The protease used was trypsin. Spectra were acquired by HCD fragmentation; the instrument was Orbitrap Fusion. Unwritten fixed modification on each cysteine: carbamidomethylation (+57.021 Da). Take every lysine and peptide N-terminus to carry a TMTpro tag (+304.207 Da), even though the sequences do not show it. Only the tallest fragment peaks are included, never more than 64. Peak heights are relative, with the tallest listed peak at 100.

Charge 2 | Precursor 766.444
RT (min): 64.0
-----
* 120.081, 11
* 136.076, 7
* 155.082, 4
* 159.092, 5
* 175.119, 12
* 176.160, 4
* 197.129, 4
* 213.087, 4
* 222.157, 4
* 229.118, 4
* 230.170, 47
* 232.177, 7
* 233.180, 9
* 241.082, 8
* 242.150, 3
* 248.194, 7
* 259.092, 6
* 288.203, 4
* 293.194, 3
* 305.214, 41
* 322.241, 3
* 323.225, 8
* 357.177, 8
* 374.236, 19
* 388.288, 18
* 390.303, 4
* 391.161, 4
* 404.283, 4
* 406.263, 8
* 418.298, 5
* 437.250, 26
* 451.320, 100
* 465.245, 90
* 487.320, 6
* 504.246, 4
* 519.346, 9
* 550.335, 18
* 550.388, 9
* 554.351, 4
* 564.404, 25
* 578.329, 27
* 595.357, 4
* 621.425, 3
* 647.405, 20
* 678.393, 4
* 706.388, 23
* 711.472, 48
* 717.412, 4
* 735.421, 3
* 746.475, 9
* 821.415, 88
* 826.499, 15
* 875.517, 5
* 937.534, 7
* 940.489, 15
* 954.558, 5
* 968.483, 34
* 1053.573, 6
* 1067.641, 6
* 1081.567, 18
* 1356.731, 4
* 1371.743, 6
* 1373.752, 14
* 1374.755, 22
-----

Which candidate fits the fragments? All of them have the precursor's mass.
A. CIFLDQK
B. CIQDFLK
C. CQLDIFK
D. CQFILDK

Candidate B. Matching the b and y ions to the spectrum gives 6 for A, 12 for B, 8 for C and 4 for D.

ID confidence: very strong
Interpreted peaks: 451.320 [y1] | 564.404 [y2] | 711.472 [y3] | 826.499 [y4] | 954.558 [y5] | 1067.641 [y6] | 465.245 [b1] | 578.329 [b2] | 706.388 [b3] | 821.415 [b4] | 968.483 [b5] | 1081.567 [b6] | 937.534 [y5-NH3] | 437.250 [a1] | 550.335 [a2] | 678.393 [a3] | 940.489 [a5] | 1053.573 [a6] | 242.150 [internal-IQ] | 357.177 [internal-IQD] | 391.161 [internal-QDF] | 504.246 [internal-IQDF] | 120.081 [Imm-F] | 305.214 [tag ion]